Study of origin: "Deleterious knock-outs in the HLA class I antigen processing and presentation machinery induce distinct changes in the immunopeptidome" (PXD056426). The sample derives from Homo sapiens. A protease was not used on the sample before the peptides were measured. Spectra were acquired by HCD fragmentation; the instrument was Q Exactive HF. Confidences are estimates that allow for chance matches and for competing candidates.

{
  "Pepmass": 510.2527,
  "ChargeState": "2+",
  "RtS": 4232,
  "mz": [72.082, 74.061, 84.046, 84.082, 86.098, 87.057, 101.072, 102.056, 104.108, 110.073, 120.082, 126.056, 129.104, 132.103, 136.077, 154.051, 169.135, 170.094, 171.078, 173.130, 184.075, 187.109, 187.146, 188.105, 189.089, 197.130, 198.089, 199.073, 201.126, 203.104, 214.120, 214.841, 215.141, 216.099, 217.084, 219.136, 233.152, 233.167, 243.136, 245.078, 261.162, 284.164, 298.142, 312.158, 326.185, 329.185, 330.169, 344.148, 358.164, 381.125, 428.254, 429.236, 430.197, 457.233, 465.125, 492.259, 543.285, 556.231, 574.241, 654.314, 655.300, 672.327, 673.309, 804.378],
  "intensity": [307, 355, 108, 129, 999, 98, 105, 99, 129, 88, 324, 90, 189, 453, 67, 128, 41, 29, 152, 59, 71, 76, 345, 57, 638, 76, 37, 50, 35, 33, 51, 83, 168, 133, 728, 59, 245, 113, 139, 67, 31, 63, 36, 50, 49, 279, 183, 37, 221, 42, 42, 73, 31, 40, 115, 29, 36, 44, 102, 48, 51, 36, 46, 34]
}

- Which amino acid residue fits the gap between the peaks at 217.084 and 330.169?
  The observed gap, 113.085, agrees with the residue mass of leucine or isoleucine (L/I), 113.084.

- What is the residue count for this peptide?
  Its length is 9 residues.

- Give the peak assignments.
  72.08 (immonium V), 74.06 (immonium T), 84.05 (immonium E-H2O), 86.10 (immonium L/I), 87.06 (immonium N), 102.06 (immonium E), 132.10 (y_1+), 188.11 (internal-NT-CO), 189.09 (a_2+), 198.09 (internal-NT-H2O), 199.07 (b_2-H2O+), 214.12 (internal-VN), 215.14 (y_2-H2O+), 216.10 (internal-NT), 217.08 (b_2+), 233.15 (y_2+), 243.14 (internal-EI), 245.08 (internal-ED), 312.16 (b_3-H2O+), 329.19 (y_3-H2O+), 330.17 (b_3+), 344.15 (internal-EDV), 358.16 (internal-IED), 428.25 (y_4-H2O+), 429.24 (y_4-NH3+), 430.20 (internal-DVNT), 457.23 (internal-IEDV), 543.29 (y_5-H2O+), 556.23 (b_5-H2O+), 574.24 (b_5+), 655.30 (b_6-H2O+), 672.33 (y_6-H2O+), 673.31 (b_6+)

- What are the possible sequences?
  SEIEDVNTL 99%

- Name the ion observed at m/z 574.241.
  Assignment for m/z 574.241: b_5+, i.e. the first 5 residues (SEIED), charge 1+.